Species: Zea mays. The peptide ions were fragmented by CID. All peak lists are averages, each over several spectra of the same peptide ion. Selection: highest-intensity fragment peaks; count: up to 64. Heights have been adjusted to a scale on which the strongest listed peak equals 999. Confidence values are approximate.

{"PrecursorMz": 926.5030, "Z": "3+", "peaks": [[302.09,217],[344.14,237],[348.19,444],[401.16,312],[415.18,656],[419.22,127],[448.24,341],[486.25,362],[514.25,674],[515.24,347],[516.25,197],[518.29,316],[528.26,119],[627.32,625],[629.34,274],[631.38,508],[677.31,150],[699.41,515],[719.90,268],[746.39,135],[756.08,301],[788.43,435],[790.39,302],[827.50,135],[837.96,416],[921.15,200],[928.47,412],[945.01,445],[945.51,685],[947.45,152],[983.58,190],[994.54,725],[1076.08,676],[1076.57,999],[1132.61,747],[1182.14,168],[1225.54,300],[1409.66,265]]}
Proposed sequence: LDDAVLYVDVVHANAAQGVKPLVGSAR
Chance of being right: 90%
Modified residues: none
Theoretical neutral mass: 2776.4872 Da
Intensity explained: 72%
Backbone bonds with an ion: 12 of 26
Matched peaks: 302.09 -> int DDA, 344.14 -> b3, 401.16 -> int DDAV, 415.18 -> b4, 486.25 -> a5, 514.25 -> b5, 515.24 -> b5+i, 516.25 -> b5+2i, 627.32 -> b6, 699.41 -> y7, 719.90 -> y15²⁺, 788.43 -> y16²⁺, 790.39 -> b7, 827.50 -> y8, 837.96 -> y17²⁺, 945.01 -> y19²⁺, 945.51 -> y19²⁺+i, 983.58 -> y10, 994.54 -> y20²⁺, 1076.08 -> y21²⁺, 1076.57 -> y21²⁺+i, 1132.61 -> y22²⁺, 1182.14 -> y23²⁺